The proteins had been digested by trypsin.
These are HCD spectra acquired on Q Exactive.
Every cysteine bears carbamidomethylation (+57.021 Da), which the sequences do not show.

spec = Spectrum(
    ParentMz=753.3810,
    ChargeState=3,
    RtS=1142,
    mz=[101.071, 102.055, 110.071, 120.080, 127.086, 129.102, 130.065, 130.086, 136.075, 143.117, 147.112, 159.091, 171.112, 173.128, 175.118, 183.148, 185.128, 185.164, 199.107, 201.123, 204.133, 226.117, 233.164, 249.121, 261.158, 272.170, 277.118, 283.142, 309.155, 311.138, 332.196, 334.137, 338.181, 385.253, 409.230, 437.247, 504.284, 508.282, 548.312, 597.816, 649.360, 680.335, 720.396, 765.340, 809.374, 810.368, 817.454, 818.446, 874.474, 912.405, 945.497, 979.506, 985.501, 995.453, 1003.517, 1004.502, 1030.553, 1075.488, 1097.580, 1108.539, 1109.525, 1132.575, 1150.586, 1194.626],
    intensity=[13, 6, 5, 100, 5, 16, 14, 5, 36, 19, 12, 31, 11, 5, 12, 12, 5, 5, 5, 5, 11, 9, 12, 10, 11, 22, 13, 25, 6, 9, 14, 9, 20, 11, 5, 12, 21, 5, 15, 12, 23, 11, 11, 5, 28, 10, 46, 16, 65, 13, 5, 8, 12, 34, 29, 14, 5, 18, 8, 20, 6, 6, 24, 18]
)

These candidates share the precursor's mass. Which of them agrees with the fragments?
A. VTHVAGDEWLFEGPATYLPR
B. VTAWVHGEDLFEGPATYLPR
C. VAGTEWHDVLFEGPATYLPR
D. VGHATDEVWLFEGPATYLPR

A, which is VTHVAGDEWLFEGPATYLPR. Count the b and y ions that match: 19 for A, 14 for B, 14 for C and 14 for D.

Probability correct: 99%
Labelled peaks:
  175.118 y1
  272.170 y2
  385.253 y3
  548.312 y4
  649.360 y5
  720.396 y6
  817.454 y7
  409.230 y7 2+
  874.474 y8
  1003.517 y9
  1150.586 y10
  201.123 b2
  338.181 b3
  437.247 b4
  508.282 b5
  680.335 b7
  809.374 b8
  995.453 b9
  1108.539 b10
  985.501 y9-H2O
  1132.575 y10-H2O
  173.128 a2
  143.117 int VA-CO
  171.112 int VA
  226.117 int GPA
  233.164 int LF-CO
  249.121 int FE-CO
  261.158 int LF
  277.118 int FE
  334.137 int FEG
  102.055 imm. E
  110.071 imm. H
  120.080 imm. F
  136.075 imm. Y
  159.091 imm. W